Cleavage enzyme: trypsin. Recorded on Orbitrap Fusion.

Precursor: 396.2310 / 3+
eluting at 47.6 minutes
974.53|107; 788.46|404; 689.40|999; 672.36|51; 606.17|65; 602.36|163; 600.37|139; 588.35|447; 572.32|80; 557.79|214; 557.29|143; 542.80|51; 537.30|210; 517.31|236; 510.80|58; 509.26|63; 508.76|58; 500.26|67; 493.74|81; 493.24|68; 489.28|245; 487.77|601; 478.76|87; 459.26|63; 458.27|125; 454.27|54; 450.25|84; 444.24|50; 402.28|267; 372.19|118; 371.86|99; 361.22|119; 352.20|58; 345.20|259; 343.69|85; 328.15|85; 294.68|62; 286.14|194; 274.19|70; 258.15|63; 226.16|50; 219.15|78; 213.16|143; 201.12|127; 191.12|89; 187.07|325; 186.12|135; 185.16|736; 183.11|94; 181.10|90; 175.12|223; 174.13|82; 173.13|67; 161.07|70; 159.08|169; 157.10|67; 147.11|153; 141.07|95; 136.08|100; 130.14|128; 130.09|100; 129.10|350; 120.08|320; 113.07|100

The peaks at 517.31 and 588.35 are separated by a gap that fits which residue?
The gap comes to 71.04. The residue that fits is alanine (A), residue mass 71.04.

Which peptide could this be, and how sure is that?
1. IVGEVTADKVR (almost certain)

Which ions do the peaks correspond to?
129.10 internal-VG-CO
157.10 internal-VG
159.08 internal-GE-CO
173.13 internal-VT-CO
175.12 y1
183.11 internal-VT-H2O
185.16 a2
187.07 internal-GE
201.12 internal-VT
213.16 b2
274.19 y2
286.14 internal-VGE
294.68 y5++
345.20 y6++
402.28 y3
450.25 y8-H2O++
478.76 y9-H2O++
487.77 y9++
517.31 y4
537.30 y10++
588.35 y5
672.36 y6-NH3
689.40 y6
788.46 y7
974.53 y9

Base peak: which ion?
m/z 689.40 is labelled y6, which refers to the last 6 residues (TADKVR), charge 1+.

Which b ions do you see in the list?
b2.

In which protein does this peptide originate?
GMP synthase [glutamine-hydrolyzing] (guaA, C0D6D3, [Clostridium] asparagiforme), residues 400 to 410.